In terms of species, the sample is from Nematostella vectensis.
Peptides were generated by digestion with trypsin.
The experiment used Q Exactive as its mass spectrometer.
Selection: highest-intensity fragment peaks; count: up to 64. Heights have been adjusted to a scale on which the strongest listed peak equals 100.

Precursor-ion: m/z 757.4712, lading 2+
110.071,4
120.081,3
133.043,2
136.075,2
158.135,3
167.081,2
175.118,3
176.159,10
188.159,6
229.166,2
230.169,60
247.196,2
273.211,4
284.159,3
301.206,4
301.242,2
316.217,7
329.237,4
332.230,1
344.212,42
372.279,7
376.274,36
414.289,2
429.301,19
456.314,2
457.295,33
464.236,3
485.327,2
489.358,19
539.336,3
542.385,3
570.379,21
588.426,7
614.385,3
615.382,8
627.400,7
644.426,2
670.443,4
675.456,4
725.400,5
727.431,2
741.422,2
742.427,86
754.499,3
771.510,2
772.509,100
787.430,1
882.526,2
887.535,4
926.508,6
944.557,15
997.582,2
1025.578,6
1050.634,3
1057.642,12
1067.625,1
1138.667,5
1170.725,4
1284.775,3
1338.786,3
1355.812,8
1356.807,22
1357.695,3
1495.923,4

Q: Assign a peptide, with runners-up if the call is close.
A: [TMT6plex]-NILGDPSVLK[TMT6plex], probability 99%

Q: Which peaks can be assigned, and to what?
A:
230.169	tag ion
284.159	PSV internal
316.217	a1
344.212	b1
376.274	y1
429.301	a2
457.295	b2
489.358	y2
542.385	a3
570.379	b3
588.426	y3
627.400	b4
675.456	y4
725.400	b5-NH3
742.427	b5
754.499	y5-H2O
772.509	y5
887.535	y6
926.508	b7
944.557	y7
997.582	a8
1025.578	b8
1057.642	y8
1138.667	b9
1170.725	y9